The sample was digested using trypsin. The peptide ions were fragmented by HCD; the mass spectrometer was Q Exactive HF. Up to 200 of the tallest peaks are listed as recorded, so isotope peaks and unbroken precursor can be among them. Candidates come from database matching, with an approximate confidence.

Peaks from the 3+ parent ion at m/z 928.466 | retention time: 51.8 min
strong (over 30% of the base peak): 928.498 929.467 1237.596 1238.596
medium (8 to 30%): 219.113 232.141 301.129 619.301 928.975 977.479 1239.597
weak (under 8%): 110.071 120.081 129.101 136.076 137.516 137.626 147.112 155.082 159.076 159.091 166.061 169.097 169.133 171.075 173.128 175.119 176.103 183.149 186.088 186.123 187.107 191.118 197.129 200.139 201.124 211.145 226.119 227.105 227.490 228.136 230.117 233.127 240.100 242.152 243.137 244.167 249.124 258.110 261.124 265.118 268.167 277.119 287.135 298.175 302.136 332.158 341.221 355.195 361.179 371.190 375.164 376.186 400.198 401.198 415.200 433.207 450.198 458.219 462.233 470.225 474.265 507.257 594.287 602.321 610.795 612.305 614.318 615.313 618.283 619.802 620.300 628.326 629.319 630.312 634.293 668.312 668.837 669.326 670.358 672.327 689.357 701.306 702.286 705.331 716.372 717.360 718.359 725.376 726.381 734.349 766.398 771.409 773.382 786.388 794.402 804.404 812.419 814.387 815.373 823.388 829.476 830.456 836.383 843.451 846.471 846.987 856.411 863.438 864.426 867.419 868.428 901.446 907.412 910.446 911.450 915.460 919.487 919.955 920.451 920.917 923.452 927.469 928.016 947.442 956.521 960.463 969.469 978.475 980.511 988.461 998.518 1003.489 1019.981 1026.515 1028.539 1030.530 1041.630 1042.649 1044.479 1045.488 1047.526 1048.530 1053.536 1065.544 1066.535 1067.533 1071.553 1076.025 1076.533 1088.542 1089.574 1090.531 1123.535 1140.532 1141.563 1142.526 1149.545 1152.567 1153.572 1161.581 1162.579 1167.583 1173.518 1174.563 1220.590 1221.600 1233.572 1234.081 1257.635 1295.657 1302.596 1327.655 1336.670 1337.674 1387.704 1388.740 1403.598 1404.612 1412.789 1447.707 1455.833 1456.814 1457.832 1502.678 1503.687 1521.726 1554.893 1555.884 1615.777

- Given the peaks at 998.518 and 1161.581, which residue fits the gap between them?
  Gap 163.063: tyrosine (Y), residue mass 163.063.

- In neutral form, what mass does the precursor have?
  The neutral mass is 2782.376 Da, from (m/z − 1.00728) × 3.

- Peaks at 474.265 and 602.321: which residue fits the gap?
  Delta = 128.056; match: glutamine (Q) (residue mass 128.059).

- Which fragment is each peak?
  120.08 imm. F | 136.08 imm. Y | 171.08 b2-H2O | 175.12 y1 | 232.14 y2 | 258.11 b3-H2O | 268.17 int GPL | 287.14 int TGQ | 298.18 int PLS | 355.20 int ISGP | 361.18 y3 | 371.19 b4-H2O | 375.16 int PYN | 433.21 int PAYT | 450.20 int YTGQ | 458.22 b5-H2O | 474.27 y4 | 602.32 y5 | 610.80 y10-NH3(2+) | 612.31 b7-H2O | 619.30 y10(2+) | 619.80 y10(2+)+i | 620.30 y10(2+)+2i | 630.31 b7 | 668.84 y11(2+) | 716.37 y6 | 725.38 b8-H2O | 812.42 b9-H2O | 863.44 y7 | 919.96 y16-H2O(2+) | 920.45 y16-NH3(2+) | 960.46 y8-NH3 | 977.48 y8 | 978.48 y8+i | 980.51 b11-H2O | 998.52 b11 | 1140.53 y9 | 1161.58 b12 | 1162.58 b12+i | 1237.60 y10 | 1238.60 y10+i | 1239.60 y10+2i | 1336.67 y11 | 1337.67 y11+i | 1447.71 b15 | 1521.73 y13

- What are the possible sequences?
  TSSISGPLSPAYTGQVPYNFNQLEGR [fairly high]